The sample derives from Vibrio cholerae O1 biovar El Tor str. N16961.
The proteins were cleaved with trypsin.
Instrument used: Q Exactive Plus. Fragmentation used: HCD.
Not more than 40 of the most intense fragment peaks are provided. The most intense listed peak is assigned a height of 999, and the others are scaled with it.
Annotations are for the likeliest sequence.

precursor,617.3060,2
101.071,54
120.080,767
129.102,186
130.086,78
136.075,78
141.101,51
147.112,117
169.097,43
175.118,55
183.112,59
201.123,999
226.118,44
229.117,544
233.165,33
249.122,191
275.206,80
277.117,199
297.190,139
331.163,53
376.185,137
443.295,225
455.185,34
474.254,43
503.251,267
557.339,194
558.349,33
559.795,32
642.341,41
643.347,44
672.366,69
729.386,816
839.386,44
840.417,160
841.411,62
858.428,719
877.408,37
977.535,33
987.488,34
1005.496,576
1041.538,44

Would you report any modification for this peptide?
No, nothing to report.

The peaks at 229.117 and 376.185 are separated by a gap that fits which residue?
The gap amounts to 147.068; the matching residue is phenylalanine (F) at residue mass 147.068.

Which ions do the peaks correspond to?
y1 (147.112) | y2 (275.206) | y4 (443.295) | y5 (557.339) | y6 (672.366) | y7 (729.386) | y8 (858.428) | y9 (1005.496) | y9++ (503.251) | y10++ (559.795) | b2 (229.117) | b3 (376.185) | y1-H2O (129.102) | y1-NH3 (130.086) | y8-H2O (840.417) | y9-H2O (987.488) | a2 (201.123) | internal-PA-CO (141.101) | internal-PA (169.097) | internal-FE-CO (249.122) | internal-FE (277.117) | internal-PAK (297.190) | imm(F) (120.080)

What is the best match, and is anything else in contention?
DLFEGDNPAKK
ID confidence: firm, 99%

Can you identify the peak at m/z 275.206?
That peak, m/z 275.206, is y2: the last 2 residues (KK), charge 1+.

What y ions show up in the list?
y1, y2, y4, y5, y6, y7, y8, y9 and y10.

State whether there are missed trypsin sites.
1 altogether: after K10.

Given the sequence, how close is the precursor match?
The m/z should be 617.3091 in theory, so the error is -5.1 ppm.